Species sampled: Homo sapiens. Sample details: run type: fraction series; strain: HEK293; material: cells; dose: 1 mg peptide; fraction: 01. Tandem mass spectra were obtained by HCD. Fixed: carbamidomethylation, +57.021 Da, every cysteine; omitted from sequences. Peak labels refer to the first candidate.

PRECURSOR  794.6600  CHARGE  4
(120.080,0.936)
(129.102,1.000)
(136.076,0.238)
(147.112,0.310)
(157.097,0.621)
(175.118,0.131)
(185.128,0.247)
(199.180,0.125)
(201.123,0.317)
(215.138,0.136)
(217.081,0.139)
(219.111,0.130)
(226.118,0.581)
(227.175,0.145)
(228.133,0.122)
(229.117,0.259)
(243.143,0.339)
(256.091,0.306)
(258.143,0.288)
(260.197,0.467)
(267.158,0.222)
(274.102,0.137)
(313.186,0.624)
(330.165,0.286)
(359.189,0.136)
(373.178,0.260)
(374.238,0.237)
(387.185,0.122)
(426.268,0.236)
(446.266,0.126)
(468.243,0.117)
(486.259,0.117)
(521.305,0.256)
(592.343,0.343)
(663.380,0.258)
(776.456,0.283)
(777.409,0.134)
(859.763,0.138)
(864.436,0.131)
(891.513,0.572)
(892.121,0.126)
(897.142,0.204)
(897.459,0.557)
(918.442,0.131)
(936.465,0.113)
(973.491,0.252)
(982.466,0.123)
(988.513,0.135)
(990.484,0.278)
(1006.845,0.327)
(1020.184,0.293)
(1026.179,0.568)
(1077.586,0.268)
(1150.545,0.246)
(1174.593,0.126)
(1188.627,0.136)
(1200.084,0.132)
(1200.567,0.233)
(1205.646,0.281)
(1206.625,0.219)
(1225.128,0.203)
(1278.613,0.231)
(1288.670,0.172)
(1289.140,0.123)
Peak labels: y2 260.197; y3 374.238; y4 521.305; y5 592.343; y6 663.380; y7 776.456; y10 1077.586; y11 1205.646; y26^3 1006.845; b2 157.097; b3 258.143; b4 373.178; b5 486.259; b21^2 1200.084; y11-NH3 1188.627; y14-NH3^2 777.409; b5-H2O 468.243; a2 129.102; internal IA 185.128; internal LL-CO 199.180; internal DL-CO 201.123; internal IT 215.138; internal TD 217.081; internal AF 219.111; internal LL 227.175; internal VQ 228.133; internal DL 229.117; internal NK 243.143; internal GTD-H2O 256.091; internal GTD 274.102; internal TDL 330.165; internal GTDL 387.185; F immonium 120.080
Hits:
1. VGTDLLEEEITKFEEHVQSVDIAAFNKI selected as M+1 [0.90]
Modifications: none | Formula: C142H224N34O48 | Calculated monoisotopic mass: 3173.6132 Da | From protein: Elongation factor 1-delta (EEF1D, P29692) | Taxon: Homo sapiens | Order not shown by the fragments: V1-G2, L6-V17, S19-D21, K27-I28